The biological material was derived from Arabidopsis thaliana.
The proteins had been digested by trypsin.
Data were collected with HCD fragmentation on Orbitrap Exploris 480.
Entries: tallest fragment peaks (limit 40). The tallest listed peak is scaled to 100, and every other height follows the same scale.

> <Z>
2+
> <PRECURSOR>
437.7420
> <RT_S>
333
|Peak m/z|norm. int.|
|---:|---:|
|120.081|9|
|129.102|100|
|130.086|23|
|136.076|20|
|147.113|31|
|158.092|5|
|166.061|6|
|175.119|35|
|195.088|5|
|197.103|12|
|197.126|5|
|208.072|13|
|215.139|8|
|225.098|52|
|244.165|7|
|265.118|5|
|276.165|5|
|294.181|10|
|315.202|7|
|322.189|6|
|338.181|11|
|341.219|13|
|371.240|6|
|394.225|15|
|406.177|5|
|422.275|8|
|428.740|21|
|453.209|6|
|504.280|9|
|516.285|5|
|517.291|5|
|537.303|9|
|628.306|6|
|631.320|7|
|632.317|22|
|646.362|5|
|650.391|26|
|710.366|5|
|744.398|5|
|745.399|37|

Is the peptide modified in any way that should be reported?
No, there is none to report.

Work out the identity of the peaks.
120.081 = imm(F), 129.102 = y1-H2O, 130.086 = y1-NH3, 147.113 = y1, 197.103 = a2, 225.098 = b2, 294.181 = y2, 338.181 = b3, 394.225 = y6²⁺, 422.275 = y3, 428.740 = precursor-H2O²⁺, 453.209 = b4, 504.280 = int IDKF, 537.303 = y4, 650.391 = y5, 710.366 = b6-H2O

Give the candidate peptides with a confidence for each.
SHIDKFK
ID confidence: 0.99

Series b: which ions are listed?
b2, b3 and b4.

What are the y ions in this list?
y1, y2, y3, y4, y5 and y6.

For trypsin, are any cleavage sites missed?
1, namely after K5.